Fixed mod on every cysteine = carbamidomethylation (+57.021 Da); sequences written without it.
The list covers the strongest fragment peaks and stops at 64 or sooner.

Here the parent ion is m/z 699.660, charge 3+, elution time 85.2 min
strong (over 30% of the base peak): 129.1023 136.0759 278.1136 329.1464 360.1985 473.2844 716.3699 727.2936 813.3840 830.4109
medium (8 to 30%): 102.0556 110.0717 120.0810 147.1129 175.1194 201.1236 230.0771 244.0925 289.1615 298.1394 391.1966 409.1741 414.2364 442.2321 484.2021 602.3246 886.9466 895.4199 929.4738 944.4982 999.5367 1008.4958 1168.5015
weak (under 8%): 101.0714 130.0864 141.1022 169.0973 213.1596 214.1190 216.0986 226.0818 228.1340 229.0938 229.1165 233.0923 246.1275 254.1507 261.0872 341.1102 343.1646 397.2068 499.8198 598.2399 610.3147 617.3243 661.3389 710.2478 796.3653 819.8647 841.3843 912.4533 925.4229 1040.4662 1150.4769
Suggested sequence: INN[+0.9840]VPAEGENEVNNELANR (prob. 45%) / IN[+0.9840]NVPAEGENEVNNELANR (prob. 45%)
Too few site-determining ions to place the modification firmly.
From protein: CYFIP-related Rac1 interactor B (CYRIB, Q9NUQ9) | Species: Homo sapiens | Observed mass: 2095.958 Da
Peak annotations under the best match: 102.06 [imm(E)], 175.12 [y1], 228.13 [b2], 289.16 [y2], 298.14 [internal PAE], 329.15 [internal NN[+0.9840]V], 343.16 [b3], 360.20 [y3], 397.21 [internal VPAE], 414.24 [a4], 442.23 [b4], 473.28 [y4], 484.20 [internal PAEGE], 602.32 [y5], 610.31 [b6], 716.37 [y6], 813.38 [y7-NH3], 819.86 [y15-NH3²⁺], 830.41 [y7], 912.45 [y8-NH3], 925.42 [b9], 929.47 [y8], 1168.50 [b11]

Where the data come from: The sample derives from Homo sapiens. Cytoplasmic protein fraction of PBMCs, tryptic digest, shotgun LC-MS/MS on a Q Exactive. Recorded for this sample: material: peripheral blood mononuclear cells; treatment: inflammatory stimulation plus dexamethasone; extract: cytoplasmic proteins. Protein cleavage by trypsin. Method used for fragmentation: HCD.